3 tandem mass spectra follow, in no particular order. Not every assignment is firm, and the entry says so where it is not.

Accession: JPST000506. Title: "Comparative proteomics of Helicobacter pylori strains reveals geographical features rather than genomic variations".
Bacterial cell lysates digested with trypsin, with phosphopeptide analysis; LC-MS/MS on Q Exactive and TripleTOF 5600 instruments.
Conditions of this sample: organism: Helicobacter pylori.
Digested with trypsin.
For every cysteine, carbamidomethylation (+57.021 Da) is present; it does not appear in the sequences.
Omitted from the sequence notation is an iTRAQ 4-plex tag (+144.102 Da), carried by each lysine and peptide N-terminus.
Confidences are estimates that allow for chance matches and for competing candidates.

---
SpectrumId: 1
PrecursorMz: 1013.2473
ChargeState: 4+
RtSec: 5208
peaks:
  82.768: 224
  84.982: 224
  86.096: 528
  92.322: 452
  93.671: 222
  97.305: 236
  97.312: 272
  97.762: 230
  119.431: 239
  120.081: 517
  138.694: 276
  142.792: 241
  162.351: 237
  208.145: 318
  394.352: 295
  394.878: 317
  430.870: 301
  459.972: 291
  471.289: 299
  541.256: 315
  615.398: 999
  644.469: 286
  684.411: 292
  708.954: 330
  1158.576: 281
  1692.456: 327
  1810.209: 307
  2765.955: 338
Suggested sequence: YSMPVPMMNIIN[Deamidated]GGEHADNNVDIQEFMIQPVGAK selected as M+1 (30%) / YSMPVPMMNIINGGEHADNNVDIQEFMIQPVGAK selected as M+2 (5%) / YSMPVPMMNIINGGEHADN[Deamidated]NVDIQEFMIQPVGAK selected as M+1 (5%) / YSMPVPMMNIINGGEHADNN[Deamidated]VDIQEFMIQPVGAK selected as M+1 (5%)
A deamidated peptide is hard to tell from a heavier isotope of the unmodified one.
Neutral mass: 4048.960 Da (M+1 peak)
Assigned peaks under the best match: imm L/I (86.096), imm F (120.081), y5 (615.398)

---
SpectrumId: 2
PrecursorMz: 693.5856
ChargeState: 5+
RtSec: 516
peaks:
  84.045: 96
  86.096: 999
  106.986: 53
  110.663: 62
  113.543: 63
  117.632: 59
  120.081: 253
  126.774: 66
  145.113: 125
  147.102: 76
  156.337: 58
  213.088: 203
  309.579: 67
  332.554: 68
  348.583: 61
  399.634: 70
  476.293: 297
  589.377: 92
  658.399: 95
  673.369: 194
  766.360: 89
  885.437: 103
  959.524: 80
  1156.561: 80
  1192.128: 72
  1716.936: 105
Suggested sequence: ELASQPDVDGFLVGGASLKPEFVDIINAK selected as M+2 (60%)
Neutral mass: 3462.892 Da (M+2 peak)
Assigned peaks: imm E-H2O (84.045), imm L/I (86.096), imm F (120.081), int. PD (213.088), y3 (476.293), y4 (589.377), b5 (673.369), b7 (885.437), b10 (1156.561)

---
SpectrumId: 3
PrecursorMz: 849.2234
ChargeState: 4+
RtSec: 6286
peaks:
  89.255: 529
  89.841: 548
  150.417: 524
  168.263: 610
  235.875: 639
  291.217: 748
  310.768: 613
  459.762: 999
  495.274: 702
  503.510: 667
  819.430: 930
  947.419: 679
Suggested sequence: FGVSAAAAVAVAAGPVEAAEEKTEFDVILK selected as M+1 (50%)
Neutral mass: 3392.864 Da (M+1 peak)
Assigned peaks: y1 (291.217)